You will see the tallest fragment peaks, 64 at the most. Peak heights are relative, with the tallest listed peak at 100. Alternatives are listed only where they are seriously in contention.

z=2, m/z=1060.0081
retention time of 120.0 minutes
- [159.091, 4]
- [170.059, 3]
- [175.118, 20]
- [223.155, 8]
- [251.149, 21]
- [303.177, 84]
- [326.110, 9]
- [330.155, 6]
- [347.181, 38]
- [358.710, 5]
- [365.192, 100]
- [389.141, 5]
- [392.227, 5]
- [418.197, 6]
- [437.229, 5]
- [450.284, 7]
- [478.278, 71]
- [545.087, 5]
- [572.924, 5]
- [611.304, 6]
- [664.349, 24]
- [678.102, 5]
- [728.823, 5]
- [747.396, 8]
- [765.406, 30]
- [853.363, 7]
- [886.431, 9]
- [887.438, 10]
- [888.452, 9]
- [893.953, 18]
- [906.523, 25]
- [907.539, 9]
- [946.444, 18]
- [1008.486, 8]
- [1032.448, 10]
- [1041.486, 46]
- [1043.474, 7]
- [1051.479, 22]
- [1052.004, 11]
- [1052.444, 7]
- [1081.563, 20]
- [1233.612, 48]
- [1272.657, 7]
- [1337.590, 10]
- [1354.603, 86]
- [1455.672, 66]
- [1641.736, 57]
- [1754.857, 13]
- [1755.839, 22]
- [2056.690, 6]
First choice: NIHLWTPTDGGSWHVDQR [firm, 99%]
Chemical formula: C94H135N29O28; Calculated mass: 2118.0031 Da; Bond coverage: 9 of 17; Source protein: Glutamate-rich WD repeat-containing protein 1 (GRWD1, Q9BQ67); Position in protein: 238-255; Order not shown by the fragments: N1-I2, P7-D9, G10-V15
Fragment annotation:
- [159.091, 4] (imm(W))
- [170.059, 3] (?)
- [175.118, 20] (y1)
- [223.155, 8] (int IH-CO)
- [251.149, 21] (int IH)
- [303.177, 84] (y2)
- [326.110, 9] (?)
- [330.155, 6] (?)
- [347.181, 38] (b3-H2O)
- [358.710, 5] (?)
- [365.192, 100] (b3)
- [389.141, 5] (?)
- [392.227, 5] (?)
- [418.197, 6] (y3)
- [437.229, 5] (int HLW)
- [450.284, 7] (a4)
- [478.278, 71] (b4)
- [545.087, 5] (?)
- [572.924, 5] (?)
- [611.304, 6] (?)
- [664.349, 24] (b5)
- [678.102, 5] (?)
- [728.823, 5] (?)
- [747.396, 8] (b6-H2O)
- [765.406, 30] (b6)
- [853.363, 7] (?)
- [886.431, 9] (?)
- [887.438, 10] (?)
- [888.452, 9] (?)
- [893.953, 18] (?)
- [906.523, 25] (?)
- [907.539, 9] (?)
- [946.444, 18] (y16 2+)
- [1008.486, 8] (?)
- [1032.448, 10] (?)
- [1041.486, 46] (y9)
- [1043.474, 7] (?)
- [1051.479, 22] (p-NH3 2+)
- [1052.004, 11] (?)
- [1052.444, 7] (?)
- [1081.563, 20] (?)
- [1233.612, 48] (?)
- [1272.657, 7] (?)
- [1337.590, 10] (y12-NH3)
- [1354.603, 86] (y12)
- [1455.672, 66] (y13)
- [1641.736, 57] (y14)
- [1754.857, 13] (?)
- [1755.839, 22] (?)
- [2056.690, 6] (?)

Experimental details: The sample is from Homo sapiens. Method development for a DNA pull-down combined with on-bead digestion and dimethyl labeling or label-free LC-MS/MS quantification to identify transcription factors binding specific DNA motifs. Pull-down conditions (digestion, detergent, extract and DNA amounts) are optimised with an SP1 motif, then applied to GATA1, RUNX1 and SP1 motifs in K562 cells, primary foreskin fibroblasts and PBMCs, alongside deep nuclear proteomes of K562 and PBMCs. Recorded for this sample: strain: K562; treatment: none (nuclear proteome); extract: nuclear extract, FASP digest; method: label-free, SAX fractionation; fraction: SAX pH 6. Digested with trypsin. The experiment used HCD for fragmentation.